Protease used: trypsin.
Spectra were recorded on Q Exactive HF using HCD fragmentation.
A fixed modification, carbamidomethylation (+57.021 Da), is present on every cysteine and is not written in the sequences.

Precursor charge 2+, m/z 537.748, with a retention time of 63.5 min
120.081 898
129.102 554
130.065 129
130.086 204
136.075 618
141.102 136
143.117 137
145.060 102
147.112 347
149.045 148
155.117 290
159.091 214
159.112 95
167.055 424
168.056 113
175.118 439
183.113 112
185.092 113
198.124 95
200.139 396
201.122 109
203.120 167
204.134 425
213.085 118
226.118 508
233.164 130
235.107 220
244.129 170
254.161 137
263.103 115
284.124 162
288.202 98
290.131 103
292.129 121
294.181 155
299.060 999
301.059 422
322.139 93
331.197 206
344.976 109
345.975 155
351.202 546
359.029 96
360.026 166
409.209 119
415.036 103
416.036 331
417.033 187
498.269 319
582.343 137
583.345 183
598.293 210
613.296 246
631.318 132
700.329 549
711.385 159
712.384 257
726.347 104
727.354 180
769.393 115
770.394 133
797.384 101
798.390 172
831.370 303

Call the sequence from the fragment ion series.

For precursor m/z 537.748 and charge 2+: neutral mass 1073.481 Da.

The y series is read from the C-terminus and starts from water plus a proton (19.018):
y1 147.112: +128.094 = K
y2 204.134: +57.022 = G
y3 351.202: +147.068 = F
y4 498.269: +147.067 = F
y5 613.296: +115.027 = perhaps D
y6 700.329: +87.033 = S
y7 831.370: +131.041 = M
Last y ion to MH+: 243.12 = a gap that may be D + K, or G + W, or R + S (this step gives no order)

b ladder as read from the N-terminus, with a proton (1.007) as the base:
b2 145.060: +144.053 = a gap that may be G + S (this step gives no order)
b3 244.129: +99.069 = V

From these steps alone: [144.053 Da]VMS[115.027 Da]FFGK.

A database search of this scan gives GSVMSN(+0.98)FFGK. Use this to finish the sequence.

GS accounts for the 144.053 gap (calc. 144.053).
N(+0.98) accounts for the 115.027 gap (calc. 115.027).
Its calculated mass is 1073.485 Da, and the precursor gives 1073.481.

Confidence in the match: secure, 99%
Fragment ions:
147.112,y1
204.134,y2
351.202,y3
498.269,y4
613.296,y5
700.329,y6
831.370,y7
145.060,b2
244.129,b3
129.102,y1-H2O
130.086,y1-NH3
226.118,b3-H2O
120.081,imm. F